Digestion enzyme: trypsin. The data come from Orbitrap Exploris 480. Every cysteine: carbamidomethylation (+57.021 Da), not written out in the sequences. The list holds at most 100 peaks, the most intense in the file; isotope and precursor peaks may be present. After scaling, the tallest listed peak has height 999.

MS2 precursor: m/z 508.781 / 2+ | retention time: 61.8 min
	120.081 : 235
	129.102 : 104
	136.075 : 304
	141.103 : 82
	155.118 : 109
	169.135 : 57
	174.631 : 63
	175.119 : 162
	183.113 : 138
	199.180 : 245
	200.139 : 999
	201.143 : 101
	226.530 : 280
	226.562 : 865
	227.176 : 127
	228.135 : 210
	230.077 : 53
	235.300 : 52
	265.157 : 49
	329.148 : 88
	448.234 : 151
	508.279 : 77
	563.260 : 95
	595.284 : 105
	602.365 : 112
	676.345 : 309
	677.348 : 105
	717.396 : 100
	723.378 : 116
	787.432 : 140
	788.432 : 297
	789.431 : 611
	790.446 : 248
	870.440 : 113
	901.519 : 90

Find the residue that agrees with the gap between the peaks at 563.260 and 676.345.
Spacing 113.085 -> leucine or isoleucine (L/I), residue mass 113.084.

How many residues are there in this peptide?
Residue count: 8.

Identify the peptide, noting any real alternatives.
{"NIILDCLR": 0.99}

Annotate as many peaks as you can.
y1 (175.119) | a2 (200.139) | a2 isotope (201.143) | b2 (228.135) | y3 (448.234) | y4 (563.260) | y5 (676.345) | y5 isotope (677.348) | y6 (789.431)

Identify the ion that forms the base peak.
That peak, m/z 200.139, is a2: the first 2 residues (NI), charge 1+, minus CO.

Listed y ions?
y1, y3, y4, y5 and y6.

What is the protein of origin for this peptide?
AP-1 complex subunit gamma (DAEQUDRAFT_731892, A0A165LZ88, Daedalea quercina), residues 347 to 354 (other genes whose proteins hold it: 1).